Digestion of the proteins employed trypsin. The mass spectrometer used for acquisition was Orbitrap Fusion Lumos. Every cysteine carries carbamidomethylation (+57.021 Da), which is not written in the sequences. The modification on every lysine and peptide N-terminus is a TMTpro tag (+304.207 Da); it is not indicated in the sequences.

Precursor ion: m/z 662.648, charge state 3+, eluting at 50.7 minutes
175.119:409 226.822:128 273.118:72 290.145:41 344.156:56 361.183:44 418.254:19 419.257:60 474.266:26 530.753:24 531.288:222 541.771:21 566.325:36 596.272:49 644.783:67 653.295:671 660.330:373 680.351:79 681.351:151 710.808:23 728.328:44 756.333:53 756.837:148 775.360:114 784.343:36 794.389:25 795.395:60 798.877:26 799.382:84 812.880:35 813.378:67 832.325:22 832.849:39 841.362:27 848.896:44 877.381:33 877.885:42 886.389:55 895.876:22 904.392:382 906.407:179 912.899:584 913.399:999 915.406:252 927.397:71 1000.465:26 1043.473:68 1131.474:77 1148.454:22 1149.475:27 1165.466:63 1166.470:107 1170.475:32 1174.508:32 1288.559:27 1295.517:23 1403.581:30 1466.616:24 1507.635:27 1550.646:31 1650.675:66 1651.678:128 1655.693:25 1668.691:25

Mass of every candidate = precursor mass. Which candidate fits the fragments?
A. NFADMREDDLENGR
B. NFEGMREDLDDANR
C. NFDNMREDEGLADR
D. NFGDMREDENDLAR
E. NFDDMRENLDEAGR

Choice C, NFDNMREDEGLADR.

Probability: 99%
Fragment matches: 175.119 = y1, 273.118 = y2-NH3, 290.145 = y2, 344.156 = y3-NH3, 361.183 = y3, 419.257 = b1, 474.266 = y4, 530.753 = y9²⁺, 531.288 = y5, 541.771 = b6²⁺, 566.325 = b2, 596.272 = y10²⁺, 644.783 = y11-NH3²⁺, 653.295 = y11²⁺, 660.330 = y6, 681.351 = b3, 710.808 = y12²⁺, 728.328 = b9²⁺, 756.837 = b10²⁺, 775.360 = y7, 784.343 = y13²⁺, 795.395 = b4, 813.378 = b11²⁺, 848.896 = b12²⁺, 886.389 = y8-H2O, 904.392 = y8, 906.407 = b13²⁺, 1043.473 = y9-NH3, 1174.508 = y10-NH3, 1288.559 = y11-NH3, 1403.581 = y12-NH3, 1550.646 = y13-NH3